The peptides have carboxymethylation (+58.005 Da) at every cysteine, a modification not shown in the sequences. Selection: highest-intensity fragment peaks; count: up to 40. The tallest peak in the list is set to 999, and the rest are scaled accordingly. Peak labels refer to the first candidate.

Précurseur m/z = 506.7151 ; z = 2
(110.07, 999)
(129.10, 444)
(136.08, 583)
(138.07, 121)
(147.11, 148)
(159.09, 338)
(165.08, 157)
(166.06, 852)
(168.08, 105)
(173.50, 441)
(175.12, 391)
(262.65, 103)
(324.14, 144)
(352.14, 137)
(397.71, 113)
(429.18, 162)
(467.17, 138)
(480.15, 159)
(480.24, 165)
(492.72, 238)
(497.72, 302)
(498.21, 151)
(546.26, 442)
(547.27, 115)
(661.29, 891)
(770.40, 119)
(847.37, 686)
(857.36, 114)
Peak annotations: 175.12 = y1+ +R, 546.26 = y4+ +QNE, 661.29 = y5+ +D, 847.37 = y6+ +W, 166.06 = b1+ +(+27.99)-H, 352.14 = b2+ +W, 467.17 = b3+ +D, 138.07 = a1+, 324.14 = a2+, 497.72 = prec-H2O++, 498.21 = prec-NH3++, 110.07 = immonium H, 159.09 = immonium W
Putative peptide: (+27.99)-HWDQNER
Confidence: 85%
Elemental formula: C42H57N15O15
Monoisotopic mass: 1011.4159 Da
Mass error: -0.2 ppm
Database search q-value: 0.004
Organism: Homo sapiens
Residues whose order the peaks leave open: Q4-E6

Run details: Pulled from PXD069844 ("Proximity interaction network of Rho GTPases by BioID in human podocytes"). Material from Homo sapiens was analysed. Experimental condition: material: immortalized podocytes, streptavidin pulldown. enzyme=trypsin. Measured on Orbitrap Fusion.